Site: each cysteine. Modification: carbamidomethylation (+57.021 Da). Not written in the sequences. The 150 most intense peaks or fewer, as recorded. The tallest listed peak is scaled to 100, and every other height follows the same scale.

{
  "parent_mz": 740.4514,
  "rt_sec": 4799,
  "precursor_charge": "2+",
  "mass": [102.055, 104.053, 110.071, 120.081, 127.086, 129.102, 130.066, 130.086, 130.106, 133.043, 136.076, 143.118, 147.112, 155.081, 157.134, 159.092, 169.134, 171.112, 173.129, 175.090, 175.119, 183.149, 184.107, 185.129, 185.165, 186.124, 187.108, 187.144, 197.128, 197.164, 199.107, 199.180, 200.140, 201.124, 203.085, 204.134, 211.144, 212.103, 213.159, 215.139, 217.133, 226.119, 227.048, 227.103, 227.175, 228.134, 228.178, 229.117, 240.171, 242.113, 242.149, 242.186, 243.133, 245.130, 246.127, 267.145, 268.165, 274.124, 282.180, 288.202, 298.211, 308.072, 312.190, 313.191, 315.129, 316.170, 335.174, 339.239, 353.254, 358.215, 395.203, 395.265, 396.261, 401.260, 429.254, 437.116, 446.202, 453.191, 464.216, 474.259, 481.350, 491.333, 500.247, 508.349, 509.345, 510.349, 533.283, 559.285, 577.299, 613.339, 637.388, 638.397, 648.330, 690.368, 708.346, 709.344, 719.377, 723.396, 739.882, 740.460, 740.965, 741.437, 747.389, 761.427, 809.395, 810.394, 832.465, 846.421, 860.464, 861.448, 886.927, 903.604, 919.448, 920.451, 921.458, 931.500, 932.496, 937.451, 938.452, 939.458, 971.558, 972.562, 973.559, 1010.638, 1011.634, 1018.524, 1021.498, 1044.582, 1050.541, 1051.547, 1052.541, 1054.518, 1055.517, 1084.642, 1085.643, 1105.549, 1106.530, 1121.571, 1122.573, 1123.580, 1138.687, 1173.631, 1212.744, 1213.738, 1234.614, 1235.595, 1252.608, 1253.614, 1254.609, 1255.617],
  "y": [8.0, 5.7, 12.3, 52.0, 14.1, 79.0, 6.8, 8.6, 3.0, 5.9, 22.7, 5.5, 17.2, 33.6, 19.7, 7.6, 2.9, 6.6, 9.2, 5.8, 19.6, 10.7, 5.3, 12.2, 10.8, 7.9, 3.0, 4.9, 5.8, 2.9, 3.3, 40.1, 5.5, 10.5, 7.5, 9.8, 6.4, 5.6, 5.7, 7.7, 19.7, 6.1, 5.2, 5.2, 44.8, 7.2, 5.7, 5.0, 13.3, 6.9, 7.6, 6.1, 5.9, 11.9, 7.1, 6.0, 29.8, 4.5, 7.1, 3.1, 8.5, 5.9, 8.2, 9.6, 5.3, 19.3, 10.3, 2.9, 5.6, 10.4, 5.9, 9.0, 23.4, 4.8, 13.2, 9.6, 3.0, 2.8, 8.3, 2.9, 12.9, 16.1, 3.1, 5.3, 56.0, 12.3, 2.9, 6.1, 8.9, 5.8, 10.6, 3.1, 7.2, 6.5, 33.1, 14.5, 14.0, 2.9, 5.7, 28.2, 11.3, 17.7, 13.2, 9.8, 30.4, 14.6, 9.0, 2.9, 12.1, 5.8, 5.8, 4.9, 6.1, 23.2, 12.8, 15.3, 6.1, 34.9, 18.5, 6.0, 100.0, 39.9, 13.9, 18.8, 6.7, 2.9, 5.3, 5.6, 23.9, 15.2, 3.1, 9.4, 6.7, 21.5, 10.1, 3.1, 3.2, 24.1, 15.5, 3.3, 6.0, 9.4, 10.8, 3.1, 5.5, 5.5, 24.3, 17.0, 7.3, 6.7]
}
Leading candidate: GPIKIPIALLEMGK
Estimated confidence: 0.99
Modified residues: none | Elemental formula: C69H122N16O17S | Theoretical neutral mass: 1478.8895 Da | Mass error: -0.8 ppm | Bonds covered: 10 of 13 | Neutral mass: 1478.888 Da | Order taken from the database: G1-P2, P6-I7, A8-L9
What each peak is: 102.055 imm E, 104.053 imm M, 127.086 a2, 129.102 y1-H2O, 130.086 y1-NH3, 130.106 y1-H2O isotope, 147.112 y1, 155.081 b2, 186.124 y2-H2O, 187.108 y2-NH3, 204.134 y2, 240.171 a3, 268.165 b3, 282.180 PIA internal, 298.211 IAL internal, 335.174 y3, 339.239 PIK internal, 395.265 IPIA internal, 396.261 b4, 446.202 y4-H2O, 464.216 y4, 481.350 a5, 491.333 b5-H2O, 508.349 PIALL internal, 509.345 b5, 510.349 b5 isotope, 559.285 y5-H2O, 577.299 y5, 637.388 PIALLE internal, 761.427 y7, 903.604 b9, 971.558 y9, 972.562 y9 isotope, 973.559 y9 2nd isotope, 1084.642 y10, 1085.643 y10 isotope, 1212.744 y11, 1213.738 y11 isotope

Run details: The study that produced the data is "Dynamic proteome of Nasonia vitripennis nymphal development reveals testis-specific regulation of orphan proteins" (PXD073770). Organism(s): Nasonia vitripennis. The protein sample was treated with trypsin for digestion. The mass spectrometer was Q Exactive HF.